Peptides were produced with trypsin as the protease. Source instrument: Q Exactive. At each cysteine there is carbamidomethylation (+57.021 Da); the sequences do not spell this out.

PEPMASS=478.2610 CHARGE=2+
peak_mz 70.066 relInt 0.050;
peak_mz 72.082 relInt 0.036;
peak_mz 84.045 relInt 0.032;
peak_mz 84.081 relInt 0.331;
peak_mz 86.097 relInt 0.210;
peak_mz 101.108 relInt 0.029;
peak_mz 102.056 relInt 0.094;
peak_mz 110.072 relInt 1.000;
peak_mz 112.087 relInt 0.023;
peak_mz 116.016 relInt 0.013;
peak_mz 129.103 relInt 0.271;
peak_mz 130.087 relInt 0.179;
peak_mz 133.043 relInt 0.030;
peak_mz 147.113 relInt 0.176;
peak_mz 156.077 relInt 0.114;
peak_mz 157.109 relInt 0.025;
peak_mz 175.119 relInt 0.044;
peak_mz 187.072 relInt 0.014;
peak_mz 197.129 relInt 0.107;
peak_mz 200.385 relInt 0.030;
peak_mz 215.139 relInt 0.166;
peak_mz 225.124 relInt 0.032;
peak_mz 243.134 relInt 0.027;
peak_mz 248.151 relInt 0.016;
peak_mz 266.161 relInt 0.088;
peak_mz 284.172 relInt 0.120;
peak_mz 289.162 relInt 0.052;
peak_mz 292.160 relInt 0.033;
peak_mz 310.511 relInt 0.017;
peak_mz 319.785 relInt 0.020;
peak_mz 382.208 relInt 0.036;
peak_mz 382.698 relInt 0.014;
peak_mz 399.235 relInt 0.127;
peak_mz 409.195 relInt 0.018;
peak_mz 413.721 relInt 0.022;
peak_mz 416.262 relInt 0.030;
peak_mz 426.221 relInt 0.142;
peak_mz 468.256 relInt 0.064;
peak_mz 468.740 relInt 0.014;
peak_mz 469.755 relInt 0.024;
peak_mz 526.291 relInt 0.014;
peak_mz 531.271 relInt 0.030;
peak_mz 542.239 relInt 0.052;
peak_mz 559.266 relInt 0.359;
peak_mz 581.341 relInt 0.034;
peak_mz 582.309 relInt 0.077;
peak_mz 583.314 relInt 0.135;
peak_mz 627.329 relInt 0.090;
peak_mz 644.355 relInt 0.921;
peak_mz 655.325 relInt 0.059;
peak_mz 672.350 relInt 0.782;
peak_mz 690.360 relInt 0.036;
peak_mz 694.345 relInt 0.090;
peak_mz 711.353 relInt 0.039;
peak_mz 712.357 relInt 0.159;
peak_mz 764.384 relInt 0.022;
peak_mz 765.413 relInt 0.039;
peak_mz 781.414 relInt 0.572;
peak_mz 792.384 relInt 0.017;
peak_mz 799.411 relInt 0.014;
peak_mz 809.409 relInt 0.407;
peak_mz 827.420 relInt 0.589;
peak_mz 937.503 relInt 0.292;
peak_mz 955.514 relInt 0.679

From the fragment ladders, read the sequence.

With m/z 478.2610 and charge 2+, the precursor has a neutral mass of 954.507 Da.

Take water plus a proton (19.018) as the start and read the y series from the C-terminus:
y1 147.113: +128.095 = K
y2 284.172: +137.059 = H
y ion 799.411: +515.239 = a gap that this step does not resolve
Last y -> MH+ (whole peptide): 156.10 = R

b series read N-terminus first; origin at a proton (1.007):
b ion 399.235: +398.228 = a gap that this step does not resolve
b ion 559.266: +160.031 = C(+57.02)
b ion 672.350: +113.084 = L/I
b ion 809.409: +137.059 = H
(MH+ - H2O) less the final b ion: 128.10 = K

Joining the ladders at b 399.235 and y 799.411: 242.12 = maybe E + L/I, or K + N; order not shown

What the steps support is R[242.12]CLHK; they leave the rest open. Each L may be isoleucine.

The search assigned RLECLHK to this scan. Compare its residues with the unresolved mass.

LE weighs 242.127, for the gap of 242.12.
Total: 954.507 Da calculated, 954.507 Da from the precursor.

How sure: high
Identified fragments: imm. H at 110.072; a5 at 644.355; b5 at 672.350; prec at 955.514; a6 at 781.414; b6 at 809.409; b4 at 559.266; imm. K-NH3 at 84.081; y1-H2O at 129.103; imm. L/I at 86.097; y1-NH3 at 130.087; y1 at 147.113; int. LE-CO at 215.139; b3 at 399.235; y2 at 284.172; imm. E at 102.056; y2-H2O at 266.161; b5-NH3 at 655.325; b4-NH3 at 542.239; b3-NH3 at 382.208; imm. E-H2O at 84.045; int. LE-H2O at 225.124; a4 at 531.271; imm. C(cam) at 133.043; imm. K at 101.108; int. LE at 243.134; imm. R-NH3 at 112.087; b6-NH3 at 792.384; y6 at 799.411